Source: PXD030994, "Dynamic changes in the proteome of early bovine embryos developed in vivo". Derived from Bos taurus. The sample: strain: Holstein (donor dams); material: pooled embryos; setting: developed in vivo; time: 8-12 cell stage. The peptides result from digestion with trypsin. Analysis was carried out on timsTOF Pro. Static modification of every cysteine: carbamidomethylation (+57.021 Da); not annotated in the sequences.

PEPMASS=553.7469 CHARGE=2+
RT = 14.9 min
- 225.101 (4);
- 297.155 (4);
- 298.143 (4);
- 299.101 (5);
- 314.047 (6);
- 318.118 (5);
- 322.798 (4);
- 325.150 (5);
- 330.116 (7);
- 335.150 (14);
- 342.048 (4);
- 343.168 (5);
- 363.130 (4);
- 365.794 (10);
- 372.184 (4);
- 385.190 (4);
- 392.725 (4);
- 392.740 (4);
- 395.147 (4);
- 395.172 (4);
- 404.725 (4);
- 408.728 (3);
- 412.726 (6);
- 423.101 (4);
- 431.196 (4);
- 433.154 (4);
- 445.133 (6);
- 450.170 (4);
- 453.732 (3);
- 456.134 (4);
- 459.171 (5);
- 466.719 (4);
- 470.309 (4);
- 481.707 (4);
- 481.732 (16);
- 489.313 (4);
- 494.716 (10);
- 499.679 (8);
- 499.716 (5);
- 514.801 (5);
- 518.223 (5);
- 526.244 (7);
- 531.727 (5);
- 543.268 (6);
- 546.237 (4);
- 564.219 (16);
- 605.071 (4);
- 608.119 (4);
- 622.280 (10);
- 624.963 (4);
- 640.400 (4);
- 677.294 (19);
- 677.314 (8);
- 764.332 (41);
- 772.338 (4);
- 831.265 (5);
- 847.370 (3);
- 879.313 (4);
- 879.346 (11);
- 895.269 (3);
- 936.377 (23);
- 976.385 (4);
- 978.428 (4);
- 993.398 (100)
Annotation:
m/z 335.15: y2 +CR
m/z 450.17: y3 +D
m/z 564.22: y4 +N
m/z 677.29: y5 +L
m/z 764.33: y6 +S
m/z 879.35: y7 +D
m/z 936.38: y8 +G
m/z 993.40: y9 +G
m/z 343.17: b4
m/z 543.27: b6 +SL
m/z 772.34: b8 +ND
m/z 318.12: y2-NH3
m/z 433.15: y3-NH3
m/z 976.39: y9-NH3
m/z 325.15: b4-H2O
Candidate sequences: {"IGGDSLNDCR": "very high"}
Elemental formula: C42H71N15O18S
Theoretical neutral mass: 1105.4822 Da
Intensity explained: 51%
Bond coverage: 8 of 9
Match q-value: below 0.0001
Source protein: E3 ubiquitin-protein ligase UHRF1 (UHRF1, A7E320)
Protein positions: 265-274
Order not shown by the fragments: C9-R10